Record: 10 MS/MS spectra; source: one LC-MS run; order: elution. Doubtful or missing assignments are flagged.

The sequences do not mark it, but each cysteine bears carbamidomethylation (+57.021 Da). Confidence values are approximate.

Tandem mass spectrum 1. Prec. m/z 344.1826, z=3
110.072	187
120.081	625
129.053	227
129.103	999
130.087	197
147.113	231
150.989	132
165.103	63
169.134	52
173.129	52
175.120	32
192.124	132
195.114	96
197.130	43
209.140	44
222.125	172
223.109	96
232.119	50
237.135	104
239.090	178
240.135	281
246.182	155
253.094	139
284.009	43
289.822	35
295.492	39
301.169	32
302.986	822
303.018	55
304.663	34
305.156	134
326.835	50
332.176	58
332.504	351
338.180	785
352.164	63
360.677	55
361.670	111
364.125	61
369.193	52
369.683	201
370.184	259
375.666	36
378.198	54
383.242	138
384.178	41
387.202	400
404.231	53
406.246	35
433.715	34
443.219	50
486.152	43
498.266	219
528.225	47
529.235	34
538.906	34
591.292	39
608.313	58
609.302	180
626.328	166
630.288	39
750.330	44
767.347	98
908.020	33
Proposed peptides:
1) EKFQDHVK (0.99)
Intensity explained: 60%
Fragment matches:
129.103 → y1-H2O
338.180 → p-H2O(3+)
120.081 → immonium F
387.202 → y6(2+)
240.135 → b2-H2O
147.113 → y1
498.266 → y4
130.087 → y1-NH3
110.072 → immonium H
609.302 → y5-NH3
626.328 → y5
246.182 → y2
253.094 → int DH
383.242 → y3
305.156 → y5-NH3(2+)
192.124 → y3(2+)
237.135 → int HV
767.347 → b6-H2O
352.164 → int DHV
608.313 → y5-H2O
378.198 → y6-H2O(2+)
404.231 → int KFQ
528.225 → int FQDH
209.140 → int HV-CO
384.178 → b6-H2O(2+)
630.288 → b5-H2O
304.663 → y5-H2O(2+)
433.715 → b7-H2O(2+)
301.169 → y7(3+)

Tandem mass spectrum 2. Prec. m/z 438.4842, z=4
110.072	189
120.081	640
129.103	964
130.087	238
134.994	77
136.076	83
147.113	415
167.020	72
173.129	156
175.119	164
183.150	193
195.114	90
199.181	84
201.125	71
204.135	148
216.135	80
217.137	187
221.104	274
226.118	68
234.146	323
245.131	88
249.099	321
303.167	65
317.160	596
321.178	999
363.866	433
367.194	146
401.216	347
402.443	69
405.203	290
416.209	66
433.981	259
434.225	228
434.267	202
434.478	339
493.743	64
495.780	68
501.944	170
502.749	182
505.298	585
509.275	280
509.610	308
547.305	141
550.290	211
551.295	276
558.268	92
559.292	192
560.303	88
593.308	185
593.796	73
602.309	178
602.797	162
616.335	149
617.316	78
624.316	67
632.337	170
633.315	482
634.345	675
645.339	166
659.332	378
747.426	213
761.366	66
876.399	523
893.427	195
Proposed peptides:
1) [-17.0265]-QHRLDQDKIEALSSK (0.99)
Intensity explained: 67%
Fragment matches:
321.178 → y3
129.103 → y1-H2O
634.345 → y6
317.160 → b5(2+)
505.298 → y5
876.399 → b7
633.315 → b5
147.113 → y1
659.332 → b11(2+)
434.478 → p-NH3(4+) M+1
234.146 → y2
249.099 → b2
405.203 → b3
551.295 → y10-NH3(2+)
221.104 → a2
433.981 → p-H2O(4+)
130.087 → y1-NH3
434.225 → p-NH3(4+)
747.426 → y7
550.290 → b9-H2O(2+)
434.267 → y4
559.292 → b9(2+)
110.072 → immonium H
502.749 → b8(2+)
173.129 → int LS-CO
616.335 → y6-H2O
547.305 → y14(3+)
216.135 → y2-H2O
617.316 → y11(2+)
201.125 → int LS
495.780 → y9(2+)
761.366 → b6
416.209 → b10(3+)
303.167 → y3-H2O
493.743 → b8-H2O(2+)

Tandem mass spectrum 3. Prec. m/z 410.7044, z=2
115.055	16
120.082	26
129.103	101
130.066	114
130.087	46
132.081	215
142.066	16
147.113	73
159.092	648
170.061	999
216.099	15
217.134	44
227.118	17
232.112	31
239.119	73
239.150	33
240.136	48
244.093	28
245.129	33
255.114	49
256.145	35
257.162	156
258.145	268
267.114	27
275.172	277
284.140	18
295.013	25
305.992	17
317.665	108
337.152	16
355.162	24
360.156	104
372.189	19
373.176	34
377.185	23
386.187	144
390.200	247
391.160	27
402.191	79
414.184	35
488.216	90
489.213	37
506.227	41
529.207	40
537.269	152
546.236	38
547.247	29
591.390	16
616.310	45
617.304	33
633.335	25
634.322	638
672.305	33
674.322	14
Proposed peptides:
1) WPFN[+0.9840]QK (0.99)
Intensity explained: 60%
Fragment matches:
159.092 → immonium W
634.322 → y5
275.172 → y2
258.145 → y2-NH3
390.200 → y3
257.162 → y2-H2O
537.269 → y4
317.665 → y5(2+)
360.156 → int PFN[+0.9840]
129.103 → y1-H2O
488.216 → int PFN[+0.9840]Q
402.191 → p-NH3(2+)
147.113 → y1
130.087 → y1-NH3
217.134 → int PF-CO
529.207 → b4-NH3
546.236 → b4
256.145 → a2
373.176 → y3-NH3
245.129 → int PF
244.093 → int N[+0.9840]Q
391.160 → int FN[+0.9840]Q
120.082 → immonium F
372.189 → y3-H2O
284.140 → b2
216.099 → int N[+0.9840]Q-CO

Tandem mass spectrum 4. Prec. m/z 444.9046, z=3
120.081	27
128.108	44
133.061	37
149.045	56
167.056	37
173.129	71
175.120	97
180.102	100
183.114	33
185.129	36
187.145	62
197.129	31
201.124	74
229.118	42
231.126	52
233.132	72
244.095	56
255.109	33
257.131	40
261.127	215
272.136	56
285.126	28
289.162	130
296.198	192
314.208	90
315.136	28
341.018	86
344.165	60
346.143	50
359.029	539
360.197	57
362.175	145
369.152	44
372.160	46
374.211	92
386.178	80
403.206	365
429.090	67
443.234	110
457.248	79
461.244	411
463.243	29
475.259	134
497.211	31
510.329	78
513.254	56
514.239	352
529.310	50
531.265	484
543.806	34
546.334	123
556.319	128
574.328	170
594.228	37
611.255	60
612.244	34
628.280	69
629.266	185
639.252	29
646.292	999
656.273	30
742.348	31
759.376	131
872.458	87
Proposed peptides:
1) VTLM[+15.9949]LLDQNNR (0.99)
Intensity explained: 74%
Fragment matches:
646.292 → y5
531.265 → y4
461.244 → b4
403.206 → y3
514.239 → y4-NH3
261.127 → int LM[+15.9949]
296.198 → b3-H2O
629.266 → y5-NH3
574.328 → b5
362.175 → int TLM[+15.9949]
475.259 → int TLM[+15.9949]L
759.376 → y6
289.162 → y2
556.319 → b5-H2O
546.334 → a5
443.234 → b4-H2O
175.120 → y1
374.211 → int LM[+15.9949]L
314.208 → b3
872.458 → y7
386.178 → y3-NH3
510.329 → b5-CH4SO
201.124 → b2
233.132 → int LM[+15.9949]-CO
173.129 → a2
628.280 → y5-H2O
344.165 → int TLM[+15.9949]-H2O
513.254 → y4-H2O
244.095 → int DQ
272.136 → y2-NH3
229.118 → int LD
183.114 → b2-H2O
742.348 → y6-NH3
315.136 → y5-NH3(2+)

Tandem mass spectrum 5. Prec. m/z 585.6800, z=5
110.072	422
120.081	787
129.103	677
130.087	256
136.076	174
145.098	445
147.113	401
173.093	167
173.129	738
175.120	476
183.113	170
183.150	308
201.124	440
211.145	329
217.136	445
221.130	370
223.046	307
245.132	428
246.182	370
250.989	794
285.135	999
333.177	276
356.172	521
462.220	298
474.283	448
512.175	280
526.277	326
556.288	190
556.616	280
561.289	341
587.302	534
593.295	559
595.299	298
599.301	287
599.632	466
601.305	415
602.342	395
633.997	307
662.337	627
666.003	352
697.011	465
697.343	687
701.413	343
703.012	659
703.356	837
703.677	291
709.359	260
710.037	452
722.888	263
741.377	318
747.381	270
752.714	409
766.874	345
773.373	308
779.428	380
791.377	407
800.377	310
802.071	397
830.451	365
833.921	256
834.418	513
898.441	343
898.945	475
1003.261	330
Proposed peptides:
1) FHAIGCLETVEGEKQ[+0.9840]QEHEVQWLR (0.30)
2) FHAIGCLETVEGEKQQ[+0.9840]EHEVQWLR (0.30)
3) FHAIGCLETVEGEKQQEHEVQWLR selected as M+1 (0.30)
Fragment matches, taking the likeliest candidate:
285.135 → b2
120.081 → immonium F
356.172 → b3
834.418 → y13(2+)
175.120 → y1
898.945 → y14(2+)
599.632 → y14(3+)
474.283 → y3
110.072 → immonium H
602.342 → y4
830.451 → y6
701.413 → y5
526.277 → b5
741.377 → y11(2+)
800.377 → y19(3+)
556.616 → y13(3+)

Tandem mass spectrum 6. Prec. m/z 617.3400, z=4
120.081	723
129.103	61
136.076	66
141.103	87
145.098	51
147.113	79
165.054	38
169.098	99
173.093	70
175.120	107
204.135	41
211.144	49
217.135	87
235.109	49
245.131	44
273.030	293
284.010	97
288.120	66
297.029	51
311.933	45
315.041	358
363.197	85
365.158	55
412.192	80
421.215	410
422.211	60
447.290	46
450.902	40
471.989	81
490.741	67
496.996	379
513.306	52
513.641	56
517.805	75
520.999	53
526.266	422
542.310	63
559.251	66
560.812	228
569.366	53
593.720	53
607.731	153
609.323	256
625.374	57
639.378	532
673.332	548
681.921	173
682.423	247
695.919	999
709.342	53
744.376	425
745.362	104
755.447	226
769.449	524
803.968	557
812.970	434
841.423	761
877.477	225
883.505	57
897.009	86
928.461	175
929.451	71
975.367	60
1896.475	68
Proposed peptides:
1) KRQEAVAGRIPAIFSPAFYTSR selected as M+1 (0.90)
Intensity explained: 64%
Fragment matches:
695.919 → b13(2+)
841.423 → y7
120.081 → immonium F
803.968 → b15-H2O(2+)
673.332 → y5
639.378 → b12(2+)
769.449 → b14(2+)
812.970 → b15(2+)
744.376 → y6
526.266 → y4
421.215 → y7(2+)
877.477 → y16(2+)
928.461 → y8
175.120 → y1
169.098 → int PA
141.103 → int PA-CO
897.009 → b17(2+)
363.197 → y3
136.076 → immonium Y
542.310 → b4
513.641 → b14(3+) M+1
513.306 → b14(3+)
235.109 → int FS
211.144 → int IP

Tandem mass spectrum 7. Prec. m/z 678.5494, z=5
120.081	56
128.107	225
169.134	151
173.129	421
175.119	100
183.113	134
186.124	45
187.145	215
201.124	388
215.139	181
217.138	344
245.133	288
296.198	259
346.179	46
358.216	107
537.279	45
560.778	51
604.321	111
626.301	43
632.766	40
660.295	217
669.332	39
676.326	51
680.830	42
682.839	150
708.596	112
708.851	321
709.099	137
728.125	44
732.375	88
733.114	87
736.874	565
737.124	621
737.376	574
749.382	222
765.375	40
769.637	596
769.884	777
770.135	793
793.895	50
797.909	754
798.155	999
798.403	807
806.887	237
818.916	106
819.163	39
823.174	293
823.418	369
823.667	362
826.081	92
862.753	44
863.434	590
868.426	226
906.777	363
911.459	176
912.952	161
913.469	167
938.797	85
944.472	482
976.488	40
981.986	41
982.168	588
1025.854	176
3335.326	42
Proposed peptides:
1) VTLMLLDQNNREHVIDAFRPDVTSSSFQR (0.90)
Intensity explained: 32%
Fragment matches:
863.434 → y15(2+)
982.168 → y25(3+)
944.472 → y24(3+)
173.129 → a2
201.124 → b2
823.418 → b14-H2O(2+)
906.777 → y23(3+)
296.198 → b3-H2O
806.887 → y14(2+)
868.426 → y22(3+)
749.382 → y13(2+)
911.459 → y8
1025.854 → y26(3+)
912.952 → y16(2+)
183.113 → b2-H2O
358.216 → int LML
175.119 → y1
120.081 → immonium F
346.179 → int TLM
537.279 → y4

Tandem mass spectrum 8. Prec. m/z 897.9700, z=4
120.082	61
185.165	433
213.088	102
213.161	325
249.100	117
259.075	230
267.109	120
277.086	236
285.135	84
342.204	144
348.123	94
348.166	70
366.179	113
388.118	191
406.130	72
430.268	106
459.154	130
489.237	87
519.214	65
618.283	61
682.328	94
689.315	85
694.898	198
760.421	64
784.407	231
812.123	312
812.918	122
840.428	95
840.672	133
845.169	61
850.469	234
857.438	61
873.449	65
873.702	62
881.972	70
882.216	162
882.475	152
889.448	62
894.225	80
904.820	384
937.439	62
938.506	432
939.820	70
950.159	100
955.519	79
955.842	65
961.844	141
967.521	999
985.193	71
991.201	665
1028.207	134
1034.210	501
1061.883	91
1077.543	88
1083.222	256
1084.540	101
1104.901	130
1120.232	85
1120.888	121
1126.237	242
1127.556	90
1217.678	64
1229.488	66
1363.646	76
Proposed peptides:
1) VLEM[+15.9949]EASTYDGVFIWKISDFARKRQEAVAGR (0.90)
Intensity explained: 64%
Fragment matches:
967.521 → y25(3+)
991.201 → y26(3+)
1034.210 → y27(3+)
185.165 → a2
938.506 → y24(3+)
904.820 → y23(3+)
213.161 → b2
812.123 → y21(3+)
1083.222 → y28(3+)
1126.237 → y29(3+)
277.086 → int EM[+15.9949]
850.469 → y22(3+)
259.075 → int EM[+15.9949]-H2O
694.898 → y12(2+)
388.118 → int EM[+15.9949]E-H2O
882.216 → p-CH4SO(4+) M+1
342.204 → b3
348.123 → int M[+15.9949]EA
489.237 → b4
689.315 → b6
406.130 → int EM[+15.9949]E
881.972 → p-CH4SO(4+)
519.214 → int LEM[+15.9949]E
1217.678 → y21(2+)
618.283 → b5
120.082 → immonium F

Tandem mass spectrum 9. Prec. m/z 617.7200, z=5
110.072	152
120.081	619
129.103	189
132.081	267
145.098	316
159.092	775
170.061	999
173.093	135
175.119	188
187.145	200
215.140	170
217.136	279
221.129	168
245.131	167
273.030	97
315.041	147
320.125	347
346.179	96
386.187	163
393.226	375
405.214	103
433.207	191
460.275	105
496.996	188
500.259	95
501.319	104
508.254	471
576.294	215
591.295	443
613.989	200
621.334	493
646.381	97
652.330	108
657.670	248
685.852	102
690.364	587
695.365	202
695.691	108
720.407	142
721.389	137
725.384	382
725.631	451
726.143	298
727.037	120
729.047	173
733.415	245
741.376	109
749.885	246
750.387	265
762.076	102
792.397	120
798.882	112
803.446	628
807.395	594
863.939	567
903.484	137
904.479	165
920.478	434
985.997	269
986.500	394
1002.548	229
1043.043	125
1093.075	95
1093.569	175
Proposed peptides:
1) WPFNQKVTLMLLDQNNREHVIDAFR (0.90)
Intensity explained: 52%
Fragment matches:
159.092 → immonium W
120.081 → immonium F
807.395 → y13(2+)
863.939 → y14(2+)
621.334 → y5
508.254 → y4
920.478 → y15(2+)
986.500 → y8
393.226 → y3
217.136 → int PF-CO
985.997 → y16(2+)
750.387 → y12(2+) M+1
657.670 → y16(3+)
749.885 → y12(2+)
576.294 → y14(3+)
695.365 → y17(3+)
613.989 → y15(3+)
187.145 → int TL-CO
175.119 → y1
1093.569 → y18(2+) M+1
729.047 → y18(3+)
215.140 → int TL
245.131 → int PF
110.072 → immonium H
720.407 → y6
798.882 → y13-NH3(2+)
741.376 → y12-NH3(2+)
685.852 → y11(2+)
762.076 → y19(3+)
346.179 → int TLM
500.259 → y12(3+)
1093.075 → y18(2+)

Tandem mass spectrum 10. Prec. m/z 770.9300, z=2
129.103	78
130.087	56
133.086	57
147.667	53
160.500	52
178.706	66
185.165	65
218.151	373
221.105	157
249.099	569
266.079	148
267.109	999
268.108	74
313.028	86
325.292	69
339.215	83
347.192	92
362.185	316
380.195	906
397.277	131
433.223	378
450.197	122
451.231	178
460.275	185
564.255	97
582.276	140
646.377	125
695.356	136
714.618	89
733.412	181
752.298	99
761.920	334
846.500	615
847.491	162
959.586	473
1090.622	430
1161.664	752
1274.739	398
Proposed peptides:
1) EHLAMLLSSVLEAK (0.99)
Intensity explained: 84%
Fragment matches:
267.109 → b2
380.195 → b3
1161.664 → y11
846.500 → y8
249.099 → b2-H2O
959.586 → y9
1090.622 → y10
1274.739 → y12
433.223 → b4-H2O
218.151 → y2
761.920 → p-H2O(2+)
362.185 → b3-H2O
460.275 → y4
733.412 → y7
451.231 → b4
582.276 → b5
695.356 → b6
646.377 → y6
564.255 → b5-H2O
347.192 → y3
129.103 → y1-H2O
130.087 → y1-NH3

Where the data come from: The material is from Homo sapiens. Proteolysis: trypsin. Precursors were fragmented using HCD.